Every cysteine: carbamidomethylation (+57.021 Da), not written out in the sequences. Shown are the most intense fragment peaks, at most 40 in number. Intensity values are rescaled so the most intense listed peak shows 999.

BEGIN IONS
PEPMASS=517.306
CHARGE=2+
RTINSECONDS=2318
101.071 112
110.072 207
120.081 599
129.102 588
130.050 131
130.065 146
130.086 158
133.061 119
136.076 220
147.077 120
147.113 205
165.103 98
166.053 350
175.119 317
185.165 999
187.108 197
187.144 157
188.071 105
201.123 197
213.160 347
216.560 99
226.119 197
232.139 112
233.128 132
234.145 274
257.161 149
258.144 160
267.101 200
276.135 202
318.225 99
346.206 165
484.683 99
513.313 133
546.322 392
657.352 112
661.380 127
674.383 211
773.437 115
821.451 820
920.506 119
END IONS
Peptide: LVFQSLAQK
P(correct): 99%
Modifications: none | Bonds covered: 5 of 8 | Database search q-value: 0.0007 | Order not fixed by the main ion series: L1-V2, S5-L6, A7-Q8
What each peak is: 147.113 -> y1 | 346.206 -> y3 | 546.322 -> y5 | 674.383 -> y6 | 821.451 -> y7 | 213.160 -> b2 | 129.102 -> y1-H2O | 130.086 -> y1-NH3 | 257.161 -> y2-H2O | 258.144 -> y2-NH3 | 657.352 -> y6-NH3 | 185.165 -> a2 | 201.123 -> int. SL | 276.135 -> int. FQ | 101.071 -> imm(Q) | 120.081 -> imm(F)

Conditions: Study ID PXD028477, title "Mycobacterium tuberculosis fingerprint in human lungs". The study covers Homo sapiens and Mycobacterium tuberculosis H37Rv. Sample details: material: exhaled breath condensate; extract: total protein, trypsin digest. Proteins were proteolysed with trypsin. Spectrometer: Q Exactive HF-X.